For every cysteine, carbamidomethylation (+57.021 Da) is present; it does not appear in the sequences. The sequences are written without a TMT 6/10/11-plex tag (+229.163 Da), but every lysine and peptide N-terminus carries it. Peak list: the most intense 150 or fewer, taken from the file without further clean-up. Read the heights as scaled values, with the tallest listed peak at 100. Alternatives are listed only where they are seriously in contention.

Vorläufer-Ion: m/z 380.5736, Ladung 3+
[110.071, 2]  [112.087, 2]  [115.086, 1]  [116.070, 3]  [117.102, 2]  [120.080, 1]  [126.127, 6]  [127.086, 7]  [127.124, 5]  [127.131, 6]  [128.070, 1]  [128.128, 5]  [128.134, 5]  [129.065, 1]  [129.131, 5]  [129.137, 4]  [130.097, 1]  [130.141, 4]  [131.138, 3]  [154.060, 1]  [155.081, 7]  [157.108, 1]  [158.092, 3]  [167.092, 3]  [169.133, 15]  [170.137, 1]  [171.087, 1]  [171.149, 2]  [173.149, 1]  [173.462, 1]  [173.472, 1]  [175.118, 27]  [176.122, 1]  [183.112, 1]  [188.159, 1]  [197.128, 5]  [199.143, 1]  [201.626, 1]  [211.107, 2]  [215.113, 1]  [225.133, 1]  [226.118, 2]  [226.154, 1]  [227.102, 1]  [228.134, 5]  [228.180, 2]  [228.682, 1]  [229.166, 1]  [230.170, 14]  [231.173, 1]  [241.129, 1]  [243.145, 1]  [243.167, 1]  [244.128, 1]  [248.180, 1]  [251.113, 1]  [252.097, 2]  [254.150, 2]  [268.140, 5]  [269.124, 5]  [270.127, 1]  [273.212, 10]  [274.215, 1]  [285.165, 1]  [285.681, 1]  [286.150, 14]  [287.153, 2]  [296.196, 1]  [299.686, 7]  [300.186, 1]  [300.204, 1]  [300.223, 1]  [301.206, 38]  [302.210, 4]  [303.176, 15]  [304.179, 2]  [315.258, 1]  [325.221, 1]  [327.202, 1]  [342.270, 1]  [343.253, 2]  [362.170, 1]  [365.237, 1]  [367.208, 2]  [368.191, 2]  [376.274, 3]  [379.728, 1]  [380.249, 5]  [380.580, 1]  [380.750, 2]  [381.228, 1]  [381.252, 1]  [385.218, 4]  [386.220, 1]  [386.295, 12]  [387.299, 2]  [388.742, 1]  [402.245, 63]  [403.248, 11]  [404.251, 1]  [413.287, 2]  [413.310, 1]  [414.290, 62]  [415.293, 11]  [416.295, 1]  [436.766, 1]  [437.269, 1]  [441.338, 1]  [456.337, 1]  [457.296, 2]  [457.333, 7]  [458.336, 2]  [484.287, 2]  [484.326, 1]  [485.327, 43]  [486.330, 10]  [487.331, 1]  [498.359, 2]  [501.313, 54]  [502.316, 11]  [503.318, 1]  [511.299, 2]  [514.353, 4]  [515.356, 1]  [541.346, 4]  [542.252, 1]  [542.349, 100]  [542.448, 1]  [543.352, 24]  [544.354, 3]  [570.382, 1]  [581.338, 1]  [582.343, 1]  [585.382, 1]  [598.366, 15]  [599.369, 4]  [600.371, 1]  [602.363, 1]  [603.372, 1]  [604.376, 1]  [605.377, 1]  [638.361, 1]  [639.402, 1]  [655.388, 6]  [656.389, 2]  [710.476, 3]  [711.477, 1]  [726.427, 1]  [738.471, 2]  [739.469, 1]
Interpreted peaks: y1 +R 175.118, y2 +Q 303.176, y3 +V 402.245, y3++ 201.626, y4 +V 501.313, y5 +P 598.366, y5++ 299.686, y6 +G 655.388, y7 +A 726.427, b1 +A 301.206, b2 +L 414.290, b3 +A 485.327, b4 +G 542.349, b5 +P 639.402, b6 +V 738.471, y1-H2O 157.108, y1-NH3 158.092, y2-H2O 285.165, y2-NH3 286.150, y3-NH3 385.218, y4-NH3 484.287, y5-NH3 581.338, y6-NH3 638.361, a1 273.212, a2 386.295, a3 457.333, a4 514.353, a6 710.476, int(GP-CO) 127.086, int(AG) 129.065, int(GP) 155.081, int(PV-CO) 169.133, int(VV-CO) 171.149, int(PV) 197.128, int(VV) 199.143, int(AGP) 226.118, int(VQ) 228.134, int(GPV) 254.150, int(PVV) 296.196, int(VVQ) 327.202, immonium R-NH3 112.087, cleaved tag 230.170, reporter 126.127, reporter 127.124, reporter 127.131, reporter 128.128, reporter 128.134, reporter 129.131, reporter 129.137, reporter 130.141, reporter 131.138, int(PV-CO) isotope 170.137, y1 isotope 176.122, cleaved tag isotope 231.173, a1 isotope 274.215, y2-NH3 isotope 287.153, y5++ isotope 300.186, b1 isotope 302.210, y2 isotope 304.179, y3-NH3 isotope 386.220, a2 isotope 387.299, y3 isotope 403.248, y3 2nd isotope 404.251, b2 isotope 415.293, b2 2nd isotope 416.295, a3 isotope 458.336, b3 isotope 486.330, b3 2nd isotope 487.331, y4 isotope 502.316, y4 2nd isotope 503.318, a4 isotope 515.356, b4 isotope 543.352, b4 2nd isotope 544.354, y5-NH3 isotope 582.343, y5 isotope 599.369, y5 2nd isotope 600.371, y6 isotope 656.389, a6 isotope 711.477, b6 isotope 739.469
Assignment: ALAGPVVQR [very high, 99%]
Formula: C48[13C]4H91N14[15N]O13 | Explained intensity: 88% | Bonds covered: 8 of 8 | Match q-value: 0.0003 | Species: Chaetomium thermophilum | Neutral mass: 1138.699 Da | Order not fixed by the main ion series: none

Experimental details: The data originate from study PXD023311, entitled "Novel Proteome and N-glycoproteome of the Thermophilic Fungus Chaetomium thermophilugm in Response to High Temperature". Source organism: Thermochaetoides thermophila. The sample: strain: CGMCC 3.17990; material: mycelium; medium: CCM medium; time: 3 days growth; temperature: 30, 50 and 55 °C mixed in one TMT set; fraction: 6. Protease: trypsin. Instrument and fragmentation method: Q Exactive Plus, HCD.